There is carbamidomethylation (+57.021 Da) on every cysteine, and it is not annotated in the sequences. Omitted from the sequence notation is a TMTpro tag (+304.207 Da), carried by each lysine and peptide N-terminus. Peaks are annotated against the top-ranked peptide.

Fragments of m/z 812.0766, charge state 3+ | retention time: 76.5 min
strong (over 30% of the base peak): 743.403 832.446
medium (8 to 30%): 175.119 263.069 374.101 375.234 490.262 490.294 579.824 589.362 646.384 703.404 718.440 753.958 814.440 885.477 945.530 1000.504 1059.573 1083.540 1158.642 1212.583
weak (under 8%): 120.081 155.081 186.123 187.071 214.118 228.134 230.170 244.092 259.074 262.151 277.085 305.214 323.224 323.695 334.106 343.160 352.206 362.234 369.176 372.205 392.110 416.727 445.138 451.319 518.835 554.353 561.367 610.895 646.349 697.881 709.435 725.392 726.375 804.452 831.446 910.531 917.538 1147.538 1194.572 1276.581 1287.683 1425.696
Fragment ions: 155.081 -> int. PG; 175.119 -> y1; 186.123 -> int. NV-CO; 187.071 -> int. GE; 214.118 -> int. NV; 228.134 -> int. QV; 244.092 -> int. GGE; 259.074 -> int. EM(ox)-H2O; 262.151 -> y2; 263.069 -> int. M(ox)D; 277.085 -> int. EM(ox); 305.214 -> cleaved tag; 334.106 -> int. M(ox)DA; 343.160 -> int. NVE; 362.234 -> b1; 369.176 -> int. PGVD; 372.205 -> y7++; 374.101 -> int. EM(ox)D-H2O; 375.234 -> y3; 392.110 -> int. EM(ox)D; 490.262 -> y4; 490.294 -> b2; 561.367 -> a3; 589.362 -> b3; 646.349 -> y6; 646.384 -> b4; 703.404 -> b5; 725.392 -> y7-H2O; 726.375 -> y7-NH3; 743.403 -> y7; 804.452 -> a6; 814.440 -> y8; 832.446 -> b6; 885.477 -> y9; 917.538 -> a7; 945.530 -> b7; 1000.504 -> y10; 1059.573 -> b8; 1083.540 -> y11-CH4SO; 1147.538 -> y11; 1158.642 -> b9; 1212.583 -> y12-CH4SO; 1276.581 -> y12; 1287.683 -> b10; 1425.696 -> y14-CH4SO
Top candidate: GQVGGEINVEM(ox)DAAPGVDLSR (firm, 99%)
Precursor mass error: -2.1 ppm
Matched intensity: 82%
Residues whose order the peaks leave open: G16-V17

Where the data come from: Sample origin: Homo sapiens. The proteins were cleaved with trypsin. Fragmentation was carried out by HCD, with Orbitrap Exploris 480 as the instrument.